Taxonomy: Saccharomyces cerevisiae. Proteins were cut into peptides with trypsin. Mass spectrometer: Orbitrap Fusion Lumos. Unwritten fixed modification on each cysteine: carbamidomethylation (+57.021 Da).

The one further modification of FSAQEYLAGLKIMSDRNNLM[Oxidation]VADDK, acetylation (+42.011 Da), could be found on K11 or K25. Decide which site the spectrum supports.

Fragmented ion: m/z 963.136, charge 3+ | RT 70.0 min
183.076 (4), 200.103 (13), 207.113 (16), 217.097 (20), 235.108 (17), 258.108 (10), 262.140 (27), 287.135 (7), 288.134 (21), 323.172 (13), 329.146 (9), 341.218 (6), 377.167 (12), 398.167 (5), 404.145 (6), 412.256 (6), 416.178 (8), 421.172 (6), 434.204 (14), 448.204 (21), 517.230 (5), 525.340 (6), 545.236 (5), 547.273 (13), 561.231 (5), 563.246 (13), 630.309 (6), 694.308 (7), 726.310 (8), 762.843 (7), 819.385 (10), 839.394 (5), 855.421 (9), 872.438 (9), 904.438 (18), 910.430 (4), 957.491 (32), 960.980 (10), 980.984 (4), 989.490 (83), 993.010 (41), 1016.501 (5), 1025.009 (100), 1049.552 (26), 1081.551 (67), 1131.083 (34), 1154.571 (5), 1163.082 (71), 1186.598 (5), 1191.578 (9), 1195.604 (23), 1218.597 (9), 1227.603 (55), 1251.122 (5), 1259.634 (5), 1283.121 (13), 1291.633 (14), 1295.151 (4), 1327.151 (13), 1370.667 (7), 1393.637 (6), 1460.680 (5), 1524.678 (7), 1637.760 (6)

The site that agrees with y2+ at 262.140, y4+ at 448.204 and y5+ at 547.273 is K11 and not K25. The peptide is FSAQEYLAGLK[Acetyl]IMSDRNNLM[Oxidation]VADDK, with the modification on K11.

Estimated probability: 90%
Peaks accounted for:
1025.009	y18++
989.490	y17++
1163.082	y20++
1081.551	y19++
1227.603	y21++
993.010	y18-CH4SO++
1131.083	y20-CH4SO++
957.491	y17-CH4SO++
262.140	y2+
1049.552	y19-CH4SO++
1195.604	y21-CH4SO++
448.204	y4+
288.134	b3-H2O+
217.097	b2-H2O+
904.438	y15++
235.108	b2+
207.113	a2+
434.204	b4+
1291.633	y22++
1327.151	y23++
200.103	AQ internal
1283.121	y22-NH3++
563.246	b5+
547.273	y5+
377.167	y3+
258.108	QE internal
960.980	y16++
819.385	y14++
329.146	AQE internal
1191.578	y10+
1218.597	y21-H2O++
872.438	y15-CH4SO++
416.178	SAQE internal
726.310	b6+
1524.678	y13+
762.843	y13++
287.135	SAQ internal
694.308	y6+
1370.667	y24++
421.172	QEY internal
341.218	GLK[Acetyl] internal
1637.760	y14+
630.309	y6-CH4SO+
1393.637	y12+
412.256	AGLK[Acetyl] internal
545.236	b5-H2O+
1016.501	y18-NH3++
1154.571	y20-NH3++
1259.634	y22-CH4SO++
1460.680	y13-CH4SO+
839.394	b7+
1295.151	y23-CH4SO++
980.984	y17-NH3++
910.430	b8+